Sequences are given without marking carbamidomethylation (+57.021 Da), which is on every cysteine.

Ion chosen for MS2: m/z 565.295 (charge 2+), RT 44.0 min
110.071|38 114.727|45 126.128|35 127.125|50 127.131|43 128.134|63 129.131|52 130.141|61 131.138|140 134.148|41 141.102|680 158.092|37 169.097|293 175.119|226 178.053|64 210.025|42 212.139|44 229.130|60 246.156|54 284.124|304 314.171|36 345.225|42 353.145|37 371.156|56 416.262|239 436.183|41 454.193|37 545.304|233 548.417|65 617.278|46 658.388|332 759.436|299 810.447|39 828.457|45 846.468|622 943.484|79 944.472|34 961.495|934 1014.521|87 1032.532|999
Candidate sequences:
1) PADSTLEAVAR | 99%
Modified residues: none | Intensity explained: 86% | Cleavages seen: 10 of 10 | Observed mass: 1128.575 Da | Cleavage: one end was not made by the enzyme | Order not fixed by the main ion series: none
Fragment assignments: 141.102 [a2]; 158.092 [y1-NH3]; 169.097 [b2]; 175.119 [y1]; 229.130 [y2-NH3]; 246.156 [y2]; 284.124 [b3]; 314.171 [LEA internal]; 345.225 [y3]; 353.145 [b4-H2O]; 371.156 [b4]; 416.262 [y4]; 454.193 [b5-H2O]; 545.304 [y5]; 658.388 [y6]; 759.436 [y7]; 828.457 [y8-H2O]; 846.468 [y8]; 943.484 [y9-H2O]; 944.472 [y9-NH3]; 961.495 [y9]; 1014.521 [y10-H2O]; 1032.532 [y10]

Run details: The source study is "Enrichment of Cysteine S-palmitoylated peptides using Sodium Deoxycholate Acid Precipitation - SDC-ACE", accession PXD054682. Species in the dataset: Acyrthosiphon pisum and Mus musculus. Carbonate membrane enrichment, NEM blocking of free cysteines, Lys-C/trypsin digestion, TMTpro labelling, SDC acid precipitation, DTT de-palmitoylation and iodoacetamide alkylation, high-pH RP fractionation into 20 fractions; nanoLC C18, Orbitrap Exploris 480, HCD. The sample: material: tissue membrane protein fraction (pooled TMT mix of six tissues); tmt channels: kidney, heart, brain, liver, brown adipose tissue, white adipose tissue (2 replicates each), tissue mixture; extract: SDC-ACE enriched de-palmitoylated peptides; method: TMTpro labelling, high pH RP fractionation, Orbitrap Exploris 480, HCD; fraction: high pH fraction 01. The digesting enzyme was trypsin. Fragmentation technique: HCD.